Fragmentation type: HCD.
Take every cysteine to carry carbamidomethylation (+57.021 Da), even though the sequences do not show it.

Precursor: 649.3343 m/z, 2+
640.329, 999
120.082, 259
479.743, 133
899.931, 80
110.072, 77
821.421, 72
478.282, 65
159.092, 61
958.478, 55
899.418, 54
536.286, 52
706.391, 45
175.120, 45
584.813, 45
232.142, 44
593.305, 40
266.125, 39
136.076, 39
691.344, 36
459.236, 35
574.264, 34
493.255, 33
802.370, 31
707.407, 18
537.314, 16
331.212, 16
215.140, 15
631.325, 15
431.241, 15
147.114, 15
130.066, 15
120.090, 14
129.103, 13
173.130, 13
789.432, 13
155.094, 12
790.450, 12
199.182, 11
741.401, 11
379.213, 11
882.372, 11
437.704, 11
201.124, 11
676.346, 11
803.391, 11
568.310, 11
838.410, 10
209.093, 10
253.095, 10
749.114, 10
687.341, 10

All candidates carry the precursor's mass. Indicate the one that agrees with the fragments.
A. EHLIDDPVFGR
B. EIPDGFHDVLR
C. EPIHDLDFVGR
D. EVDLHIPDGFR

Chosen: C (EPIHDLDFVGR). b and y ions matched: 5 for A, 4 for B, 11 for C and 3 for D.

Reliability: 99%
Peaks accounted for: 175.120 (y1), 232.142 (y2), 331.212 (y3), 478.282 (y4), 593.305 (y5), 706.391 (y6), 821.421 (y7), 958.478 (y8), 479.743 (y8(2+)), 536.286 (y9(2+)), 584.813 (y10(2+)), 209.093 (b2-H2O), 459.236 (b4-H2O), 574.264 (b5-H2O), 640.329 (prec-H2O(2+)), 253.095 (internal HD), 691.344 (internal PIHDLD), 110.072 (immonium H), 120.082 (immonium F)